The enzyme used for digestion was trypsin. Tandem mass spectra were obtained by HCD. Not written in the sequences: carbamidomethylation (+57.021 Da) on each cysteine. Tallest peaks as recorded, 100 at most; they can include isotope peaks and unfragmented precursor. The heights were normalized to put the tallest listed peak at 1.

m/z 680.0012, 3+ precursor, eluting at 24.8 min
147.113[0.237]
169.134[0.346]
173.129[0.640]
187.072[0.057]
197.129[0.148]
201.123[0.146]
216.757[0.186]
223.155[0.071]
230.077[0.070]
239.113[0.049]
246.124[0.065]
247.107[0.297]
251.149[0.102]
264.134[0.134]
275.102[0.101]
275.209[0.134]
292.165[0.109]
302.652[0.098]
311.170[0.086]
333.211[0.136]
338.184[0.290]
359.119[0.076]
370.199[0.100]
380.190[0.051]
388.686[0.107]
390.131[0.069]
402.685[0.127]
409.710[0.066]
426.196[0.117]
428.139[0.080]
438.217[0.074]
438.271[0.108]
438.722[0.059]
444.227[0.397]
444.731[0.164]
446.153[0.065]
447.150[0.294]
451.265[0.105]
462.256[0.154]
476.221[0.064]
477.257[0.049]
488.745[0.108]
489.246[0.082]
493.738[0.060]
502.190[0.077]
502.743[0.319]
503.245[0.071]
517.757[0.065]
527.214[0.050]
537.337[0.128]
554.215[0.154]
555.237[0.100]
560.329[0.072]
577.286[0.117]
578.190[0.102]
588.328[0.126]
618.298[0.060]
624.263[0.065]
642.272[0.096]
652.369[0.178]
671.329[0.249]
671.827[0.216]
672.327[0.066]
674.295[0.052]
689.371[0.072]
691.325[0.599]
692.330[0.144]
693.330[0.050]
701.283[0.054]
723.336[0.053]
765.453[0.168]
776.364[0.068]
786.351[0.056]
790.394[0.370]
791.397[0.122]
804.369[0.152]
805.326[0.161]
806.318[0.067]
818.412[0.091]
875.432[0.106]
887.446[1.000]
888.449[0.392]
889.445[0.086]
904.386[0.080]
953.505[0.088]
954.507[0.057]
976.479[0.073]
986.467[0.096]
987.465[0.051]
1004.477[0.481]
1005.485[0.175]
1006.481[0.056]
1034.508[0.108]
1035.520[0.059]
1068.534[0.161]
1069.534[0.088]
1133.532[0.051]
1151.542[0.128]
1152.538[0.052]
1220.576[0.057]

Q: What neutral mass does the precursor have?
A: The m/z less the proton mass (1.00728), all multiplied by 3, is 2036.982 Da.

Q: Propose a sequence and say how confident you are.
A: {"TVHIHTEGEFPVNDESVK": "99%"}

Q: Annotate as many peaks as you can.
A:
887.446  y8
173.129  a2
691.325  y6
1004.477  b9
444.227  y8++
888.449  y8 M+1
790.394  y7
169.134  PV-CO internal
502.743  b9++
338.184  b3
147.113  y1
1005.485  b9 M+1
444.731  y8++ M+1
462.256  y4
197.129  PV internal
201.123  b2
692.330  y6 M+1
333.211  y3
1151.542  b10
588.328  b5
791.397  y7 M+1
426.196  PVND internal
577.286  y5
1034.508  y9
875.432  b8
451.265  b4
251.149  HI internal
555.237  PVNDE internal
642.272  PVNDES internal
986.467  b9-H2O
818.412  b7
311.170  PVN internal
889.445  y8 M+2
359.119  NDE internal
438.217  b8++
976.479  a9
689.371  b6
560.329  a5
223.155  HI-CO internal
503.245  b9++ M+1
230.077  ND internal
409.710  b7++
446.153  NDES internal
517.757  y9++
493.738  b9-H2O++
1035.520  y9 M+1
438.722  b8++ M+1
187.072  EG internal
1220.576  y11
1006.481  b9 M+2
1152.538  b10 M+1
674.295  y6-NH3
987.465  b9-H2O M+1
1133.532  b10-H2O
693.330  y6 M+2
239.113  HT internal
Probable co-eluting peptide: QYDGMIDVYKK/2 at m/z 680.34, with y2 275.209, y3 438.271, y4 537.337, y5 652.369, y6 765.453, y8 953.505, y9 1068.534